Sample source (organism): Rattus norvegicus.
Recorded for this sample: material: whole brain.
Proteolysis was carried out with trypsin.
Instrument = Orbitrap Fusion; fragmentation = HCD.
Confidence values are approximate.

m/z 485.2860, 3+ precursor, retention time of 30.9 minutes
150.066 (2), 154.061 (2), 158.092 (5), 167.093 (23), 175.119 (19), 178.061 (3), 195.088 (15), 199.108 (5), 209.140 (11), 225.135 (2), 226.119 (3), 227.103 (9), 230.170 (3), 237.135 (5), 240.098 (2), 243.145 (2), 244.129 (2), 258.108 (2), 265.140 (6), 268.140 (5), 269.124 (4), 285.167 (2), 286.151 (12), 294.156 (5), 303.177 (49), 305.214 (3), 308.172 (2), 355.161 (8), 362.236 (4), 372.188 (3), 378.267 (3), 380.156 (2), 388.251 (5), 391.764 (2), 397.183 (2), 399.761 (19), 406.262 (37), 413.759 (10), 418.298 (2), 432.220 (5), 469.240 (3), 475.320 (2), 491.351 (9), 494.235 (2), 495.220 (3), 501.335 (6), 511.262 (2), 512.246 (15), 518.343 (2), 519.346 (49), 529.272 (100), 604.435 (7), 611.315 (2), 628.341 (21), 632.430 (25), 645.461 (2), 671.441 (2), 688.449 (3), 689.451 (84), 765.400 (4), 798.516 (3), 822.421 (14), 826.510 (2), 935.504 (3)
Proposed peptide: (tmtpro)-TLIGHVPEQR (0.99)
Elemental formula: C58[13C]7H109N17[15N]2O18
Error: -0.8 ppm
Share of listed intensity explained: 88%
Neutral mass: 1452.836 Da
Order not shown by the fragments: none
Fragment ions:
y1+ 175.119
y2+ 303.177
y3+ 432.220
y4+ 529.272
y4++ 265.140
y5+ 628.341
y6+ 765.400
y7+ 822.421
y8+ 935.504
b1+ 406.262
b2+ 519.346
b3+ 632.430
b4+ 689.451
b5+ 826.510
b5++ 413.759
y1-NH3+ 158.092
y2-H2O+ 285.167
y2-NH3+ 286.151
y4-H2O+ 511.262
y4-NH3+ 512.246
y5-NH3+ 611.315
b2-H2O+ 501.335
b4-H2O+ 671.441
a1+ 378.267
a2+ 491.351
a3+ 604.435
a5+ 798.516
internal GH-CO 167.093
internal GH 195.088
internal PE-CO 199.108
internal HV-CO 209.140
internal PE 227.103
internal HV 237.135
internal EQ-H2O 240.098
internal EQ 258.108
internal GHV 294.156
internal IGH 308.172
internal PEQ 355.161
whole tag 305.214